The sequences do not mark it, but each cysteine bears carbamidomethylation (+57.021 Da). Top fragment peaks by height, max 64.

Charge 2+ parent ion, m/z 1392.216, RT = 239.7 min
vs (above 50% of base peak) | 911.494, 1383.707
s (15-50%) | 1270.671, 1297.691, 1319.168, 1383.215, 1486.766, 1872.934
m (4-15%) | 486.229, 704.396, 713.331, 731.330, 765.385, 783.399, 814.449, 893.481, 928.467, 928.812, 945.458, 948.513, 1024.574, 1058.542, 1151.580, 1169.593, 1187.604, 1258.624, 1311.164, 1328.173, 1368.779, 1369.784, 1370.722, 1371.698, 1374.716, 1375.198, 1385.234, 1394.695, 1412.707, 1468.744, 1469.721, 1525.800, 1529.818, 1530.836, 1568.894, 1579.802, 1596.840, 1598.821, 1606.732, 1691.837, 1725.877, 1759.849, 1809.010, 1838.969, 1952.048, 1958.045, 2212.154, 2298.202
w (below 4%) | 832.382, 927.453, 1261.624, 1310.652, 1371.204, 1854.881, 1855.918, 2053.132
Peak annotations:
- 814.449: y7+
- 911.494: y8+ +P
- 1024.574: y9+ +L
- 1297.691: y11+ +CI
- 1412.707: y12+ +D
- 1525.800: y13+ +L
- 1596.840: y14+ +A
- 1725.877: y15+ +E
- 1838.969: y16+ +L
- 1952.048: y17+ +L
- 2298.202: y21+
- 1270.671: y24++ +GNA
- 1328.173: y25++ +D
- 486.229: b5+
- 731.330: b8+ +SGT
- 832.382: b9+ +T
- 945.458: b10+ +L
- 1058.542: b11+ +L
- 1187.604: b12+ +E
- 1258.624: b13+ +A
- 1371.698: b14+ +L
- 1759.849: b17+ +DCI
- 1872.934: b18+ +L
- 1319.168: b25++
- 893.481: y8-H2O+
- 1394.695: y12-H2O+
- 1579.802: y14-NH3+
- 713.331: b8-H2O+
- 927.453: b10-H2O+
- 1169.593: b12-H2O+
- 1468.744: b15-H2O+
- 1469.721: b15-NH3+
- 1855.918: b18-NH3+
- 928.467: b18-NH3++
- 1310.652: b25-NH3++
- 1383.215: parent-H2O++
- 1383.707: parent-NH3++
- 1311.164: b25-NH3++ isotope
Peptide candidates:
1. KDGNASGTTLLEALDCILPPTRPTDK - near certain
Elemental formula: C118H199N33O42S
Residues whose order the peaks leave open: G3-A5, S6-T8, C16-I17, P20-D25

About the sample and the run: Sample from Homo sapiens. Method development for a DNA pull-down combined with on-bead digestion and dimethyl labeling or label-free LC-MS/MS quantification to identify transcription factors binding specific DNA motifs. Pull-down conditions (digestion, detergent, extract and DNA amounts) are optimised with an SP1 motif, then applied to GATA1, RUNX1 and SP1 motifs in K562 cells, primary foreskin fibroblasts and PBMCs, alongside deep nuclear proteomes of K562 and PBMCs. The digest was prepared with trypsin. Fragmentation was done with HCD.